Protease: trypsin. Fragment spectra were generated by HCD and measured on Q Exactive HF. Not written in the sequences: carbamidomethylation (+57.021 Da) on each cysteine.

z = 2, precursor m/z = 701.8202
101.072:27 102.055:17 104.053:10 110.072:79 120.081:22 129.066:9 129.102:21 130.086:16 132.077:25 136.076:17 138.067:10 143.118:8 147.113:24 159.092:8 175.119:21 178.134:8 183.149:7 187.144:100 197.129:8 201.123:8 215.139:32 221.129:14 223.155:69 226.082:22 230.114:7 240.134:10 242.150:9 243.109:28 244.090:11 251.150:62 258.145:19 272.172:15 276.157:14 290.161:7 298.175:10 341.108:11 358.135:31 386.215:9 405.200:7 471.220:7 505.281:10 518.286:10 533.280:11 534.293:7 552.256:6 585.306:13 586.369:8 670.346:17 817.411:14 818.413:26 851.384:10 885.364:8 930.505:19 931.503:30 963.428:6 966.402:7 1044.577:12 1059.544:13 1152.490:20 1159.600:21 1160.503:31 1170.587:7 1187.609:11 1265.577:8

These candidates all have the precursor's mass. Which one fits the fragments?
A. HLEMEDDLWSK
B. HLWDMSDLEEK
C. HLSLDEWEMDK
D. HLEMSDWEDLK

B, i.e. HLWDMSDLEEK. The number of matched b and y ions is 4 for A, 11 for B, 4 for C and 4 for D.

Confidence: firm, 99%
Peaks accounted for: 147.113 (y1) | 276.157 (y2) | 405.200 (y3) | 518.286 (y4) | 851.384 (y7) | 966.402 (y8) | 1152.490 (y9) | 1265.577 (y10) | 251.150 (b2) | 552.256 (b4) | 885.364 (b7) | 129.102 (y1-H2O) | 130.086 (y1-NH3) | 258.145 (y2-H2O) | 223.155 (a2) | 102.055 (imm. E) | 104.053 (imm. M) | 110.072 (imm. H) | 159.092 (imm. W)
Likely co-fragmented peptide: NQDILFHFNPR, charge 2, m/z 700.86; its peaks: 175.119 (y1) | 243.109 (b2) | 272.172 (y2) | 358.135 (b3) | 386.215 (y3) | 471.220 (b4) | 670.346 (y5) | 817.411 (y6)